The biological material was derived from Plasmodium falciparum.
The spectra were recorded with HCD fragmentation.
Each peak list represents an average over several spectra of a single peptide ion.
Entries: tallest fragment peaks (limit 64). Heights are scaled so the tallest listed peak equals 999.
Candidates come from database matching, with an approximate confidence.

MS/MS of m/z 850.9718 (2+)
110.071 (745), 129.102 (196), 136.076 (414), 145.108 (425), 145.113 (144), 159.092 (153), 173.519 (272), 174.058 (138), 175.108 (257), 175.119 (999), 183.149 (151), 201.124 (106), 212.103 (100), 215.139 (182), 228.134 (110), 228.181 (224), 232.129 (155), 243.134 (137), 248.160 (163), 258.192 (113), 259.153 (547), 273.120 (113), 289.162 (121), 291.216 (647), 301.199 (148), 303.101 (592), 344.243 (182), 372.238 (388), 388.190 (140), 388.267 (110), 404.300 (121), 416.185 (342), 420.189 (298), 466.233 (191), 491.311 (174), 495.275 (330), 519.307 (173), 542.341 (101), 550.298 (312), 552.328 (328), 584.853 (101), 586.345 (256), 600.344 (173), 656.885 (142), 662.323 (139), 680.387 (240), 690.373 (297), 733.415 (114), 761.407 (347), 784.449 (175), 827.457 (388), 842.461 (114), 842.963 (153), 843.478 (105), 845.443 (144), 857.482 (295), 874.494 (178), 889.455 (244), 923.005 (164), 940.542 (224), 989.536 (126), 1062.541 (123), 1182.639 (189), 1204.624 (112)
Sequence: (itraq4)-NLFGNAIFQFNK(itraq4)
How sure: very high, 99%
Mods: an iTRAQ 4-plex tag on the N-terminus and an iTRAQ 4-plex tag on K12
Molecular formula: C75[13C]6H121N19[15N]2O19
Matched intensity: 35%
Fragment annotation: cleaved tag (145.108), b1 (259.153), y1 (291.216), a2 (344.243), b2 (372.238), a3 (491.311), b3 (519.307), y3 (552.328), y4 (680.387), b5 (690.373), a6 (733.415), b6 (761.407), y5 (827.457), precursor-NH3(2+) (842.461), precursor-NH3(2+) 13C (842.963), precursor-NH3(2+) 13C2 (843.478), b7 (874.494), y6 (940.542), y9 (1182.639)